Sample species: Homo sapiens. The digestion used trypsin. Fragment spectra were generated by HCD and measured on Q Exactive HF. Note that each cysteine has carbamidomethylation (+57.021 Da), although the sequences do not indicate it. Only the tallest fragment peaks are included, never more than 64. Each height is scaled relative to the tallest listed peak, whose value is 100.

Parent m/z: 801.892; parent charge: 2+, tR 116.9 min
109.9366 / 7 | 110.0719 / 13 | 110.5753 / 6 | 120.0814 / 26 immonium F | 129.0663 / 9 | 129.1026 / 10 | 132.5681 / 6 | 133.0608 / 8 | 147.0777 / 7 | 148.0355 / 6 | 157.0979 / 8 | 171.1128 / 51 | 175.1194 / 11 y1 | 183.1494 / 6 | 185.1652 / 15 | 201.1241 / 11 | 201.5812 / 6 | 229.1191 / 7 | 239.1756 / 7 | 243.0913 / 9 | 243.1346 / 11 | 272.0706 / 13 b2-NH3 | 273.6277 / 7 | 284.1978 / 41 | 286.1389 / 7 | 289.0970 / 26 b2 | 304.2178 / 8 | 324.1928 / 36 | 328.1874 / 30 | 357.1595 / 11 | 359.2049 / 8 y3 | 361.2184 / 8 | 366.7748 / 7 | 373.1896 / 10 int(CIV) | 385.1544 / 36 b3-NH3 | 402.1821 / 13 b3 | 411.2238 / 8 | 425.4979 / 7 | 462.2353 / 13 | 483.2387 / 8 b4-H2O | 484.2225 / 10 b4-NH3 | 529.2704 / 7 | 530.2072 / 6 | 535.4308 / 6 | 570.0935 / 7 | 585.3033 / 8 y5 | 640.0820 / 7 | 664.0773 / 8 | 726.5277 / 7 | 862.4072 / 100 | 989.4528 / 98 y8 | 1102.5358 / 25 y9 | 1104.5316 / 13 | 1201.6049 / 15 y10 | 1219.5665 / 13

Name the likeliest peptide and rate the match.
QCIVLPFCPESPR
Match probability: 99%

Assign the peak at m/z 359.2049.
Peak at m/z 359.2049, assigned y3: the last 3 residues (SPR), charge 1+.

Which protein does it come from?
Solute carrier family 2, facilitated glucose transporter member 1 (SLC2A1, P11166), residues 200 to 212.